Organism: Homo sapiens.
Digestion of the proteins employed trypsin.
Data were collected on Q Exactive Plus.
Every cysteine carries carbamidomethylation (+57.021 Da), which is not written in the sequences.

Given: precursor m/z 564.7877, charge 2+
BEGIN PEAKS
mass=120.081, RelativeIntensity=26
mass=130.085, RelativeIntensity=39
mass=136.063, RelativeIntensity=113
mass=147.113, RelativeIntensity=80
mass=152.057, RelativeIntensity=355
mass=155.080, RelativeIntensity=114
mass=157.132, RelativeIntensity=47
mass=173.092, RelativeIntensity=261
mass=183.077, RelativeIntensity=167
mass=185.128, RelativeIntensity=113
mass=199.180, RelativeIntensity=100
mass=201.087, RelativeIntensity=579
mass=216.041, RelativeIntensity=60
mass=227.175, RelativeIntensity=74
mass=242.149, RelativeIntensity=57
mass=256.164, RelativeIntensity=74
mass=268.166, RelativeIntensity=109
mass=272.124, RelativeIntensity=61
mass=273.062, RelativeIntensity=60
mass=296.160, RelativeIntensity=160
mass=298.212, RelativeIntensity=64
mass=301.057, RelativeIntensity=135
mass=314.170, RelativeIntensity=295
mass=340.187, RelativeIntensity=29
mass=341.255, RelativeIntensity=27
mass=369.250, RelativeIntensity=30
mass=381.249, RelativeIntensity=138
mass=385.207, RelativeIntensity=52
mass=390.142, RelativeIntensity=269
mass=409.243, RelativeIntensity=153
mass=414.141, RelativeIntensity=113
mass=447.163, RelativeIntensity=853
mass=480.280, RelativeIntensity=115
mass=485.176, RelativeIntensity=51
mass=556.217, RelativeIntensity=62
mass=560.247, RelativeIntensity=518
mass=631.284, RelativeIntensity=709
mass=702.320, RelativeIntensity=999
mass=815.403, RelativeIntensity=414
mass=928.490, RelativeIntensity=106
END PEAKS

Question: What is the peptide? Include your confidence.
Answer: EALLAALGY[+79.9663]K (prob. 0.99)

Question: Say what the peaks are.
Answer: 130.085 [y1-NH3], 147.113 [y1], 157.132 [internal AL-CO], 173.092 [a2], 183.077 [b2-H2O], 185.128 [internal AL], 199.180 [internal LL-CO], 201.087 [b2], 216.041 [Imm-Y(ph)], 227.175 [internal LL], 242.149 [internal ALG], 256.164 [internal LAA], 273.062 [internal GY[+79.9663]-CO], 296.160 [b3-H2O], 298.212 [internal ALL], 301.057 [internal GY[+79.9663]], 314.170 [b3], 369.250 [internal ALLA], 390.142 [y2], 409.243 [b4-H2O], 414.141 [internal LGY[+79.9663]], 447.163 [y3], 480.280 [b5-H2O], 485.176 [internal ALGY[+79.9663]], 560.247 [y4], 631.284 [y5], 702.320 [y6], 815.403 [y7], 928.490 [y8]

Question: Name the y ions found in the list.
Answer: y1, y2, y3, y4, y5, y6, y7 and y8.

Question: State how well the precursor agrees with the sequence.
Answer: Theory gives m/z 564.7887; the error is then -1.7 ppm.